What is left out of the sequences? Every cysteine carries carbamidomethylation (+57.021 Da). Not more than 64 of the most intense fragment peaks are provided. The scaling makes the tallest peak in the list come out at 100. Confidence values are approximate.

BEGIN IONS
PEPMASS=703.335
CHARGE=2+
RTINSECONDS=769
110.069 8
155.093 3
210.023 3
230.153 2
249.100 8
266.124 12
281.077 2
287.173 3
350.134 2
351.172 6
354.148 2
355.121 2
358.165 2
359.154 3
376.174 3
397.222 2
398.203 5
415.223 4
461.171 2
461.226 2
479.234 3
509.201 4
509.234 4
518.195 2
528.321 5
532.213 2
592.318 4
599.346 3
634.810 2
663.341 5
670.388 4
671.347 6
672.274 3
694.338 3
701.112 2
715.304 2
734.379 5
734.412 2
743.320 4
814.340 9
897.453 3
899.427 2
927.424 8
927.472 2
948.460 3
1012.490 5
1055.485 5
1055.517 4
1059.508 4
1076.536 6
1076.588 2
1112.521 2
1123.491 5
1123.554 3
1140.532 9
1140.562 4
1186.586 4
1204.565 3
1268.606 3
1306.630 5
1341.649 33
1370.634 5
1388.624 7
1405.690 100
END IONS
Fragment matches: y3+ +GM[Oxidation]K (351.172); y4+ +Q (479.234); y5+ +L (592.318); y6+ +A (663.341); y7+ +A (734.379); y8+ +Y (897.453); y9+ +D (1012.490); y10+ +Q (1140.532); y11+ +Q (1268.606); y11++ (634.810); b2+ +HQ (266.124); b4+ +QD (509.201); b5+ +Y (672.274); b6+ +A (743.320); b7+ +A (814.340); b8+ +L (927.424); b9+ +Q (1055.485); b10+ +G (1112.521); y2-CH4SO+ (230.153); y3-CH4SO+ (287.173); y4-H2O+ (461.226); y5-CH4SO+ (528.321); y6-CH4SO+ (599.346); y7-CH4SO+ (670.388); y10-CH4SO+ (1076.536); y10-NH3+ (1123.491); b2-NH3+ (249.100); b3-H2O+ (376.174); a8+ (899.427); prec-H2O++ (694.338); int. DYA (350.134); immonium H (110.069)
Call: HQQDYAALQGM[Oxidation]K
Confidence: strong, 90%
Modified residues: oxidation on M11; Calculated mass: 1404.6456 Da; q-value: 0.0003; Stretches of unproven order: M11-K12

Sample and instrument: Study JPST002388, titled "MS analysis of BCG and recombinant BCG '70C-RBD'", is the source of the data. Enzymatic digestion was performed using trypsin. The instrument used was TripleTOF 5600.